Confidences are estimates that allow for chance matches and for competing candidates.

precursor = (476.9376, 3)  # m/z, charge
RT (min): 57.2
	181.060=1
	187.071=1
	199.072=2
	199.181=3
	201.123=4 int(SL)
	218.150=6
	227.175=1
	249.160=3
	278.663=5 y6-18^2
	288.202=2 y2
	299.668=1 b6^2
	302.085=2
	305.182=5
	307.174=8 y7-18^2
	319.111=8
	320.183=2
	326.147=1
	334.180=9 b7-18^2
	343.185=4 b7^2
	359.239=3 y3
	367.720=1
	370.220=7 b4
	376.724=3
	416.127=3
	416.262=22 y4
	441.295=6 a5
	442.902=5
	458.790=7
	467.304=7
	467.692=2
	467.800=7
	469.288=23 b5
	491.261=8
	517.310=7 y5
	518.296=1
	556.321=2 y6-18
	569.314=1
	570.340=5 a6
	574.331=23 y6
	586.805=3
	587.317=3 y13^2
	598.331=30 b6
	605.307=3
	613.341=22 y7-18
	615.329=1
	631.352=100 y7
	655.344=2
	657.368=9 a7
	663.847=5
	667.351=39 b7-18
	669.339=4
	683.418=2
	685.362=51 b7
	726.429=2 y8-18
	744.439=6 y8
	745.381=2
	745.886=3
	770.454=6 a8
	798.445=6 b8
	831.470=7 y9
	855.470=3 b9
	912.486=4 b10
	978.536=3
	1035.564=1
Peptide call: RVGGVQ[Deamidated]SLGGTGALR
Match confidence: secure
Lower-ranked matches: none close
Modifications: deamidation on Q6; Calculated mass: 1427.7845 Da; Bond coverage: 11 of 14; Taxon: Homo sapiens; Neutral mass: 1427.791 Da; Residues whose order the peaks leave open: R1-V2, L14-R15

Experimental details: Organism of origin: Homo sapiens. Sample details: run type: fraction series; material: cell lysate tryptic digest; method: 2D SCX-RP UHPLC-MS/MS, long gradients; fraction: SCX 500 mM salt step. The proteins were cleaved with trypsin. Fragmentation | HCD.